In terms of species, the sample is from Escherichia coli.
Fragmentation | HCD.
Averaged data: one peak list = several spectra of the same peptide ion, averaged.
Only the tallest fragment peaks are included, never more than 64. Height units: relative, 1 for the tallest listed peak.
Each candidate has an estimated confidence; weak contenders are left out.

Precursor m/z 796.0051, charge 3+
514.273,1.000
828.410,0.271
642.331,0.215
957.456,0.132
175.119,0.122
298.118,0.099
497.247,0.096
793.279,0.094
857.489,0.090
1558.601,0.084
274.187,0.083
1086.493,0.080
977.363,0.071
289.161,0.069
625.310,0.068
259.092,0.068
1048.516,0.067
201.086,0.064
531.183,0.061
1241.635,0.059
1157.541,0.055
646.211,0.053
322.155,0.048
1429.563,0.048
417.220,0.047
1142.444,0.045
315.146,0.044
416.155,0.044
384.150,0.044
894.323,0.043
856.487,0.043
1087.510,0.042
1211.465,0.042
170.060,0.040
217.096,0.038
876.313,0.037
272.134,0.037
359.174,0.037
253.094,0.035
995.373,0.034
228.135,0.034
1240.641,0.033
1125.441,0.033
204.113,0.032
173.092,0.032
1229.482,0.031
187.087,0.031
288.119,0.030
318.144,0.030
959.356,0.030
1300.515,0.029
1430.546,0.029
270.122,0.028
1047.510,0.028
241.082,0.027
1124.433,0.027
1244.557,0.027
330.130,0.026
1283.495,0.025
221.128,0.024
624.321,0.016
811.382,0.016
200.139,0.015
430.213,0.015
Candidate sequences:
1. DYHDN(+0.98)FTTFSAEEWQPQNR (0.99)
PTMs: deamidation on N5
Formula: C105H140N28O37
Calculated mass: 2384.9934 Da
Matched intensity: 78%
Bond coverage: 16 of 18
Protein: Uncharacterized sulfatase YdeN (ydeN, P77318)
Location: 202-220
Order taken from the database: D1-H3
Ion assignments: 173.092 int. AE-CO; 175.119 y1; 201.086 int. AE; 241.082 int. EE-H2O; 253.094 int. HD; 259.092 int. EE; 272.134 y2-NH3; 288.119 int. SAE; 289.161 y2; 315.146 int. WQ; 330.130 int. AEE; 416.155 b3; 417.220 y3; 497.247 y4-NH3; 514.273 y4; 531.183 b4; 625.310 y5-NH3; 642.331 y5; 646.211 b5; 793.279 b6; 811.382 y6-NH3; 828.410 y6; 876.313 b7-H2O; 894.323 b7; 957.456 y7; 977.363 b8-H2O; 995.373 b8; 1086.493 y8; 1087.510 y8 M+1; 1124.433 b9-H2O; 1125.441 b9-H2O M+1; 1142.444 b9; 1157.541 y9; 1211.465 b10-H2O; 1229.482 b10; 1244.557 y10; 1283.495 b11-NH3; 1300.515 b11; 1429.563 b12; 1430.546 b12 M+1; 1558.601 b13